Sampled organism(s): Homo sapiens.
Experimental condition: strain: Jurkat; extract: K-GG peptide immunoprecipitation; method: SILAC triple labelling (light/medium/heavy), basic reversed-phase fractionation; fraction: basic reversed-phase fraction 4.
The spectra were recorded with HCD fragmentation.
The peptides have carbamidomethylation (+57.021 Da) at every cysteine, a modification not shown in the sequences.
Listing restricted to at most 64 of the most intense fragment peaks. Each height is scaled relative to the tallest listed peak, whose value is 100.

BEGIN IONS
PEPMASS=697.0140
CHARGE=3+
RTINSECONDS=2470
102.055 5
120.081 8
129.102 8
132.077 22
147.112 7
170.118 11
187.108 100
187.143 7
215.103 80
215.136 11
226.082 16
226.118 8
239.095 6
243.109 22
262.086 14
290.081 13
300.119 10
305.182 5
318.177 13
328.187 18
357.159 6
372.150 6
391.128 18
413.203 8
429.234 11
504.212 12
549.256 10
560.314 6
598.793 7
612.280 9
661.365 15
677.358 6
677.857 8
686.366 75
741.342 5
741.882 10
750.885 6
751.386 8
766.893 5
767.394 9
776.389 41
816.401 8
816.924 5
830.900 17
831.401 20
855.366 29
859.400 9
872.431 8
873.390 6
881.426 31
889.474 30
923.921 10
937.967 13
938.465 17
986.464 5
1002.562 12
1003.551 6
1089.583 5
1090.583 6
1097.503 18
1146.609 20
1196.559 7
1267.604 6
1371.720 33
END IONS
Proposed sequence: DVITCEPQGSLIDTKGN(deam)KI
P(correct): 90%
Molecular formula: C88H149N23O33S | Intensity explained: 58% | Cleavages seen: 10 of 18 | Protein match: Mediator of RNA polymerase II transcription subunit 12 (MED12, Q93074) | Protein positions: 1647-1665 | Protein's organism: Homo sapiens | Residues whose order the peaks leave open: D1-V2, P7-Q8, D13-I19
Annotation: y7 = 776.389, y8 = 889.474, y9 = 1002.562, y10 = 1089.583, y11 = 1146.609, y13 = 1371.720, y13^2+ = 686.366, y14^2+ = 750.885, y15^2+ = 830.900, y16^2+ = 881.426, y17^2+ = 937.967, b2 = 215.103, b3 = 328.187, b4 = 429.234, y13-18^2+ = 677.358, y13-17^2+ = 677.857, y14-18^2+ = 741.882, y16-18^2+ = 872.431, a2 = 187.108, y14^2+ iso1 = 751.386, y15^2+ iso1 = 831.401, y17^2+ iso1 = 938.465, y10 iso1 = 1090.583